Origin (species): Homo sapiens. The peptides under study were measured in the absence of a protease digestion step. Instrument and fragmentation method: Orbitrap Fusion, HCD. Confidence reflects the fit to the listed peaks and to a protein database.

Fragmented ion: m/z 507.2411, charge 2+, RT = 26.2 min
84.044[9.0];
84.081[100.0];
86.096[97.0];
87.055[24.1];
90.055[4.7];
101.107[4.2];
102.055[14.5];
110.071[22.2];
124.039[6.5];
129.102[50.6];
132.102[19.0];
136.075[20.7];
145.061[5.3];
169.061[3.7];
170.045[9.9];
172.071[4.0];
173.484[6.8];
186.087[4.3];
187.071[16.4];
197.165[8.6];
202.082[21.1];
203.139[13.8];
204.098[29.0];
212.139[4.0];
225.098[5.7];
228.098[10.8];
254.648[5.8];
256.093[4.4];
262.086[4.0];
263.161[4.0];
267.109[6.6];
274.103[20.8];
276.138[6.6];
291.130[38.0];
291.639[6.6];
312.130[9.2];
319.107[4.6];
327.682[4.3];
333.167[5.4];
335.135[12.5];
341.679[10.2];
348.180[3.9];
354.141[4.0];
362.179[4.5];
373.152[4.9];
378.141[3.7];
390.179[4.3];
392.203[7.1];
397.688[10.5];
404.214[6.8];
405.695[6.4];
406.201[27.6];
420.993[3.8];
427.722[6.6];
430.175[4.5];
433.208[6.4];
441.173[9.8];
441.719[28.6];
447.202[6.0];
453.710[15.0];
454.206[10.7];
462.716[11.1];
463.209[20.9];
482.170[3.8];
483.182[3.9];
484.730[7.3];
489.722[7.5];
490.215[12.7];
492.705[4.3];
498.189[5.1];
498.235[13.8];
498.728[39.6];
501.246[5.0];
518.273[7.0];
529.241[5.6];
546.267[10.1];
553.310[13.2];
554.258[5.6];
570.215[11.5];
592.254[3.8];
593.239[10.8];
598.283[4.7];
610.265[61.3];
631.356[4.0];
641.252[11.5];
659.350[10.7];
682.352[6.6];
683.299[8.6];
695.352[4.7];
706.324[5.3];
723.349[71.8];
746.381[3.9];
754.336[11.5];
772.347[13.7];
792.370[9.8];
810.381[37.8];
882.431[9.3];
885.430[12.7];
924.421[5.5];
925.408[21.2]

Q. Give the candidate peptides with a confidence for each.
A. KM(ox)NGYISNA, 0.99

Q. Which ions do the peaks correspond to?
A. y(1) 90.055, y(2) 204.098, y(3) 291.130, y(4) 404.214, b(2) 276.138, b(3) 390.179, b(4) 447.202, b(5) 610.265, b(6) 723.349, b(6)^2+ 362.179, b(7) 810.381, b(7)^2+ 405.695, b(8) 924.421, b(8)^2+ 462.716, y(2)-H2O 186.087, y(2)-NH3 187.071, y(3)-NH3 274.103, b(2)-CH4SO 212.139, b(3)-NH3 373.152, b(4)-NH3 430.175, b(5)-CH4SO 546.267, b(5)-H2O 592.254, b(5)-NH3 593.239, b(6)-CH4SO 659.350, b(6)-NH3 706.324, b(7)-CH4SO 746.381, b(7)-H2O 792.370, b(8)-H2O^2+ 453.710, b(8)-NH3^2+ 454.206, a(1) 101.107, a(6) 695.352, parent-H2O^2+ 498.235, parent-NH3^2+ 498.728, internal-NG 172.071, internal-SN 202.082, internal-M(ox)N 262.086, internal-M(ox)NG 319.107, internal-NGY 335.135, internal-M(ox)NGY 482.170, K-NH3 immonium 84.081, L/I immonium 86.096, N immonium 87.055, Y immonium 136.075
Probably co-isolated: KLSSHEEAL [z=2] - y(1) 132.102, y(2) 203.139, b(5) 553.310, y(5) 598.283, b(6) 682.352, y(7) 772.347, b(8) 882.431, y(8) 885.430